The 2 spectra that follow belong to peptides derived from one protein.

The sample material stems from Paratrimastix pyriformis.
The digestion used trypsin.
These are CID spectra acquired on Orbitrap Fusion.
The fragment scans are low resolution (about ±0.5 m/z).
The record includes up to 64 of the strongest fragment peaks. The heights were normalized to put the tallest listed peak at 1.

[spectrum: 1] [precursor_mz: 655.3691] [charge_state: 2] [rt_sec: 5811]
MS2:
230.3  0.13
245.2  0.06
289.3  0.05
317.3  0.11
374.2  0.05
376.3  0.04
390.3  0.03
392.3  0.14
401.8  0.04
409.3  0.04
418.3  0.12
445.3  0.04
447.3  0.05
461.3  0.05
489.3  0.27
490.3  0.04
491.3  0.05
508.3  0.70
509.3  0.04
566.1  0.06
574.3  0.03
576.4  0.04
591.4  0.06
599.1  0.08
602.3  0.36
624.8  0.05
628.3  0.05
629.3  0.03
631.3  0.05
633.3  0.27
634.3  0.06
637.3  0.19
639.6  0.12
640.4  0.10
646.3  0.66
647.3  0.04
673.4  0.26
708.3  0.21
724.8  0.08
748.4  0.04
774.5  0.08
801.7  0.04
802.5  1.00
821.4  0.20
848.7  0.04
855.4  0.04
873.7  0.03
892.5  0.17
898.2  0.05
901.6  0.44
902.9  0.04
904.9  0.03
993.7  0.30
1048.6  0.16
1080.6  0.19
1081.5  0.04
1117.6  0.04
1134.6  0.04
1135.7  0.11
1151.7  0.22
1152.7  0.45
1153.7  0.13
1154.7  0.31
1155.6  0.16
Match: [TMT6plex]-STAIAEVFSR
Probability correct: 99%
Fragment ions: 802.5 is b(6) | 508.3 is y(4) | 646.3 is precursor-H2O++ | 901.6 is b(7) | 602.3 is b(4) | 993.7 is y(9) | 489.3 is b(3) | 673.4 is b(5) | 708.3 is y(6) | 821.4 is y(7) | 637.3 is y(5) | 892.5 is y(8) | 1048.6 is b(8) | 392.3 is y(3)-NH3 | 418.3 is b(2) | 1135.7 is b(9) | 317.3 is b(1) | 774.5 is a(6) | 461.3 is a(3) | 289.3 is a(1) | 491.3 is y(4)-NH3 | 1117.6 is b(9)-H2O | 409.3 is y(3) | 509.3 is y(4) 13C | 574.3 is a(4) | 390.3 is a(2)

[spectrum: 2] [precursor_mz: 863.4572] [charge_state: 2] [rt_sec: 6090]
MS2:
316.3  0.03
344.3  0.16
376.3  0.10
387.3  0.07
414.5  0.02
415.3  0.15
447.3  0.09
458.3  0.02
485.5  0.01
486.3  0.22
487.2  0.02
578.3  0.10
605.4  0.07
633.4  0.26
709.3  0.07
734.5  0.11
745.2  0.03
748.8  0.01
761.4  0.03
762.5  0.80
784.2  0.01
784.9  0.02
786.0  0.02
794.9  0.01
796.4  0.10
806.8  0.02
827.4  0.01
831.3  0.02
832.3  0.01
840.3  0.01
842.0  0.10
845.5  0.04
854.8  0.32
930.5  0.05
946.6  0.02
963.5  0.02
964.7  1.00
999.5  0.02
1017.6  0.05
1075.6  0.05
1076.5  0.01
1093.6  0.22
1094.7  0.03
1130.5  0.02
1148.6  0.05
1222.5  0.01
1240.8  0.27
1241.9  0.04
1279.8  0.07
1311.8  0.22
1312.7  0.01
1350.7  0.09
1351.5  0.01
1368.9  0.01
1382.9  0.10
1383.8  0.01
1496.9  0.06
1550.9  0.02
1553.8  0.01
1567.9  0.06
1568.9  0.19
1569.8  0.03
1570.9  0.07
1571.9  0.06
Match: [TMT6plex]-NAAFEPASMMAK[TMT6plex]
Probability correct: 99%
Fragment ions: 964.7 is y(7) | 762.5 is b(5) | 854.8 is precursor-H2O++ | 1240.8 is y(9) | 633.4 is b(4) | 486.3 is b(3) | 1093.6 is y(8) | 1311.8 is y(10) | 344.3 is b(1) | 415.3 is b(2) | 734.5 is a(5) | 376.3 is y(1) | 1382.9 is y(11) | 578.3 is y(3) | 796.4 is y(5) | 1350.7 is b(11) | 447.3 is y(2) | 387.3 is a(2) | 1279.8 is b(10) | 709.3 is y(4) | 605.4 is a(4) | 1075.6 is y(8)-H2O | 930.5 is b(7) | 1148.6 is b(9) | 1017.6 is b(8) | 1241.9 is y(9) 13C | 316.3 is a(1) | 1094.7 is y(8) 13C | 1130.5 is b(9)-H2O | 458.3 is a(3) | 999.5 is b(8)-H2O | 487.2 is b(3) 13C | 1312.7 is y(10) 13C | 1383.8 is y(11) 13C

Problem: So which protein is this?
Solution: Tubulin alpha chain (PAPYR_3322, A0ABQ8UMB2).

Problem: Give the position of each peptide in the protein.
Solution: NAAFEPASMMAK (293-304), STAIAEVFSR (381-390).

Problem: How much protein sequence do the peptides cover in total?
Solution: Coverage 5% (22/458 residues).